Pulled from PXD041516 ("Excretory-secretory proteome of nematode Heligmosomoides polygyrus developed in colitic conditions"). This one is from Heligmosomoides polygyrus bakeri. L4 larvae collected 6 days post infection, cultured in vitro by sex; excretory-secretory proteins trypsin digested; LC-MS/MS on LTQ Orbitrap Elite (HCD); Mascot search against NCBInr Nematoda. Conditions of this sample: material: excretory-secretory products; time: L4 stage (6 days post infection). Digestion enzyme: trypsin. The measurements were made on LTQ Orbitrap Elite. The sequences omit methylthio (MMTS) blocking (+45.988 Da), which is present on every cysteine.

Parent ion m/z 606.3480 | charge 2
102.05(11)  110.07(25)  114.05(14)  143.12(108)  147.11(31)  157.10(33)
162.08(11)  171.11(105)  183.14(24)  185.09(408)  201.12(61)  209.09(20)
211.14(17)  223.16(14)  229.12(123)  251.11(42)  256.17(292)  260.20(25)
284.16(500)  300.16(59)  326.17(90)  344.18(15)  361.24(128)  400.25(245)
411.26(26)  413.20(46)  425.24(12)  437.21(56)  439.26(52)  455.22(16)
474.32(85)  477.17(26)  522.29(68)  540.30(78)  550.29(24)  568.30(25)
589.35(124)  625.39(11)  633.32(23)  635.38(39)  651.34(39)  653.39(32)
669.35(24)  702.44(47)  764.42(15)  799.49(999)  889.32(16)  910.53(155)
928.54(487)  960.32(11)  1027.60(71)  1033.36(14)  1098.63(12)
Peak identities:
147.11  y1
260.20  y2
361.24  y3
474.32  y4
589.35  y5
702.44  y6
799.49  y7
400.25  y7 2+
928.54  y8
1027.60  y9
1098.63  y10
185.09  b2
284.16  b3
413.20  b4
910.53  y8-H2O
157.10  a2
256.17  a3
143.12  AV-CO internal
171.11  AV internal
201.12  VE-CO internal
229.12  VE internal
300.16  AVE internal
326.17  VEP internal
439.26  VEPI internal
540.30  PIDIT internal
653.39  PIDITL internal
102.05  E immonium
Peptide candidates:
- [+42.0106]-AAVEPIDITLK (prob. 99%)
Modifications: acetylation on the N-terminus | Formula: C55H94N12O18 | Calculated monoisotopic mass: 1210.6809 Da | Error: +0.4 ppm | Share of listed intensity explained: 88% | Bond coverage: 10 of 10 | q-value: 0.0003 | From protein: peptidylprolyl isomerase (HPBE_LOCUS21151, A0A3P8FXN5) | Residues: 2-12 | Taxon: Heligmosomoides polygyrus | Precursor neutral mass: 1210.681 Da